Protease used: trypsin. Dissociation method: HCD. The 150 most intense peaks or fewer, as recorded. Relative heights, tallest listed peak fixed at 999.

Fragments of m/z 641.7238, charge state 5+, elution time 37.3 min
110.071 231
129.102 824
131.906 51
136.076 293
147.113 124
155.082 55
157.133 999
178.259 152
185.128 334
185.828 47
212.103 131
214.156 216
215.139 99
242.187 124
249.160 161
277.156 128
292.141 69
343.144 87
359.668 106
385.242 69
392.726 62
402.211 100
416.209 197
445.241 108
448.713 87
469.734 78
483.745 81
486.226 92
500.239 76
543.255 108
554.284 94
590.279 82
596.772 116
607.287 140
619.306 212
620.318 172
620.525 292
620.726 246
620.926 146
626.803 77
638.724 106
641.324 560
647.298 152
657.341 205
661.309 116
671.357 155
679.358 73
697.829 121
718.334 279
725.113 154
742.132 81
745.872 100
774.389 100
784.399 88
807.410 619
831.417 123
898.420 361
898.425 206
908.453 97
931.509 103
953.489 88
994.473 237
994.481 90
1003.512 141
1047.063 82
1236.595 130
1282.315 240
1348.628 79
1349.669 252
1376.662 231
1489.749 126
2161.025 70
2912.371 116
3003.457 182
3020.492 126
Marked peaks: imm. H (110.071) | y(1)-H2O (129.102) | imm. Y (136.076) | y(1) (147.113) | a(2) (157.133) | b(2) (185.128) | int(PGH) (292.141) | b(6) 2+ (359.668) | int(GTLL) (385.242) | b(7) 2+ (416.209) | y(13) 3+ (486.226) | y(9) 2+ (500.239) | b(9) 2+ (554.284) | y(5) (607.287) | b(12) 2+ (697.829) | b(6) (718.334) | b(7) (831.417) | y(8) (898.420) | b(8) (994.473) | b(10) (1236.595) | b(12)-H2O (1376.662) | b(13)-H2O (1489.749) | y(26)-NH3 (3003.457) | y(26) (3020.492)
Matches:
* ALSDH[+57.0215]HIYLEGTLLKPNM[+15.9949]VTPGHAC[+57.0215]TQK (prob. 0.15)
* ALSDHH[+57.0215]IYLEGTLLKPNM[+15.9949]VTPGHAC[+57.0215]TQK (prob. 0.15)
* ALSD[+57.0215]HHIYLEGTLLKPNM[+15.9949]VTPGHAC[+57.0215]TQK (prob. 0.05)
The doubt is over which residue is modified.
Measured neutral mass: 3203.583 Da